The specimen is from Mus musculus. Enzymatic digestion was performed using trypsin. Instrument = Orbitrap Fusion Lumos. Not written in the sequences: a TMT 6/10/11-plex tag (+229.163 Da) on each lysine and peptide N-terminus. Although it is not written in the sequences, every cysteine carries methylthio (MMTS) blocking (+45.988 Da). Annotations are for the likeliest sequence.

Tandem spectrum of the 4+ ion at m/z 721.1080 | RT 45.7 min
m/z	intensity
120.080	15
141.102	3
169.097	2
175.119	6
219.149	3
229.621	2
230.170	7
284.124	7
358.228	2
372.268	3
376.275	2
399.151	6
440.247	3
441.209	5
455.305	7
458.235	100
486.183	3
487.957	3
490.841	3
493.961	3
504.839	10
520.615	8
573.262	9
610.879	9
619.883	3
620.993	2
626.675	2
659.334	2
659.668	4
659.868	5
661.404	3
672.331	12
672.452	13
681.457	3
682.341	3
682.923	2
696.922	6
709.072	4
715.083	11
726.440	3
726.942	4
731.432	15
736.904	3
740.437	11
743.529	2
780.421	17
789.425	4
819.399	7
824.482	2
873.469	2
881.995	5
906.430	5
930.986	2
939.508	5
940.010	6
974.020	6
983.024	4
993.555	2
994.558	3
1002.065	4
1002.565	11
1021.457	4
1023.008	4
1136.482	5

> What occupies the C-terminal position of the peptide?
R = arginine.

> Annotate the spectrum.
y1 +R at 175.119, y4 +PGE at 458.235, y4++ at 229.621, y5 +D at 573.262, y6 +V at 672.331, y7 +F at 819.399, y8 +S at 906.430, y9 +D at 1021.457, y10 +D at 1136.482, b2 +RK at 743.529, b2++ at 372.268, b7++ at 659.868, b7+++ at 440.247, b10++ +TAS at 789.425, b12++ +PA at 873.469, b13++ +D at 930.986, b13+++ at 620.993, b14+++ +D at 659.334, y4-NH3 at 441.209, b4-H3PO4++ at 455.305, b5-H3PO4++ at 504.839, b7-H3PO4++ at 610.879, b8-H3PO4++ at 661.404, b9-H3PO4++ at 696.922, b9-H2O++ at 736.904, b10-H3PO4++ at 740.437, b10-H2O++ at 780.421, b12-H3PO4++ at 824.482, b13-H3PO4++ at 881.995, b14-H3PO4++ at 939.508, b15-H3PO4++ at 983.024, b15-H2O++ at 1023.008, internal PA-CO at 141.102, internal PA at 169.097, internal PAD at 284.124, internal PADD at 399.151, internal PADDS at 486.183, F immonium at 120.080, tag ion at 230.170, b14+++ isotope at 659.668, b14-H3PO4++ isotope at 940.010

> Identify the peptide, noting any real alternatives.
#1 RKPS[Phospho]VPDTASPADDSFVDPGER, probability 99%

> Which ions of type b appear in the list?
b2, b7, b10, b12, b13 and b14.

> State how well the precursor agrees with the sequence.
Calculation gives m/z 721.1088, hence an error of -1.1 ppm.

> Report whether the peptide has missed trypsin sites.
The peptide has 1, after R1.

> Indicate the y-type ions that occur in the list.
y1, y4, y5, y6, y7, y8, y9 and y10.